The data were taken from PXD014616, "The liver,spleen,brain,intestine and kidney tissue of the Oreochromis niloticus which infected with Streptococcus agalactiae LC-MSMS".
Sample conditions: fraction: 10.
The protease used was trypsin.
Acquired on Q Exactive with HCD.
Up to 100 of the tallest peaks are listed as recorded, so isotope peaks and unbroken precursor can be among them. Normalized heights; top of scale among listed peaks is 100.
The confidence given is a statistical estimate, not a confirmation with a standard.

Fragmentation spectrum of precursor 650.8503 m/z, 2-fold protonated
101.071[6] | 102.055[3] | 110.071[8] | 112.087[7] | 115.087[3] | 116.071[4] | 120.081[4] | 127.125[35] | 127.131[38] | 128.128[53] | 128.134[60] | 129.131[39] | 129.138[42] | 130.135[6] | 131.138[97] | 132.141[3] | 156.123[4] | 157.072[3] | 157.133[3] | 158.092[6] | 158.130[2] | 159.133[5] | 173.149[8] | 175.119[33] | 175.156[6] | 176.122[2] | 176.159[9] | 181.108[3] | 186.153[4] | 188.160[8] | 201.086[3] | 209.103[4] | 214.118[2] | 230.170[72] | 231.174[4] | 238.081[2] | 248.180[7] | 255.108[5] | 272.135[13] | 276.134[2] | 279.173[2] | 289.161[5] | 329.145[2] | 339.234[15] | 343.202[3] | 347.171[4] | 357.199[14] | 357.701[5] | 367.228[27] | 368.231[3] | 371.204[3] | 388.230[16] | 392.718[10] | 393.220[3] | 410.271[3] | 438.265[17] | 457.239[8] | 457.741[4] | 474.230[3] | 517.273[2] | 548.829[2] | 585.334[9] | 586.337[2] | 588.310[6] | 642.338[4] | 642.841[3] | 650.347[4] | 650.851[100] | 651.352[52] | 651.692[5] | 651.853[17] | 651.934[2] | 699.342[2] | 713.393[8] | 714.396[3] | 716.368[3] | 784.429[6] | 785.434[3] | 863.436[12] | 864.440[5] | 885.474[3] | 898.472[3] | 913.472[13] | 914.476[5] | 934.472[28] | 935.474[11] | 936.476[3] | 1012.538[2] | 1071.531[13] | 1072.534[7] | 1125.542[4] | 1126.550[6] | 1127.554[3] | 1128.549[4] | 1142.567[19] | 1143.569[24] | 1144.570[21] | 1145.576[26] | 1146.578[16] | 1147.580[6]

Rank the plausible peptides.
* (+229.16)-HAFQAEVNR (confidence 99%)

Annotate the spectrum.
650.85: precursor++
131.14: tag reporter
230.17: whole tag
128.13: tag reporter
128.13: tag reporter
651.35: precursor++ iso1
129.14: tag reporter
129.13: tag reporter
127.13: tag reporter
127.13: tag reporter
175.12: y1+
934.47: y8+
367.23: b1+
651.85: precursor++ iso2
438.27: b2+
388.23: y3+
339.23: a1+
357.20: b4++
913.47: b6+
272.14: y2-NH3+
863.44: y7+
935.47: y8+ iso1
392.72: b5++
585.33: b3+
713.39: b4+
457.24: b6++
110.07: immonium H
112.09: immonium R-NH3
101.07: immonium Q
130.14: tag reporter
158.09: y1-NH3+
784.43: b5+
588.31: y5+
914.48: b6+ iso1
864.44: y7+ iso1
357.70: b4++ iso1
289.16: y2+
347.17: internal AFQ
120.08: immonium F
231.17: whole tag iso1
642.34: precursor-NH3++
457.74: b6++ iso1
132.14: tag reporter iso1
716.37: y6+
368.23: b1+ iso1
393.22: b5++ iso1
102.06: immonium E
410.27: a2+
201.09: internal AE
714.40: b4+ iso1
642.84: precursor-NH3++ iso1
785.43: b5+ iso1
371.20: y3-NH3+
936.48: y8+ iso2
885.47: a6+
176.12: y1+ iso1
586.34: b3+ iso1
329.15: internal QAE
214.12: internal VN
517.27: y4+
699.34: y6-NH3+
276.13: internal FQ
1012.54: b7+

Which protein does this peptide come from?
Endoplasmin (HSP90B1, A0A669BCF4), residues 76 to 84.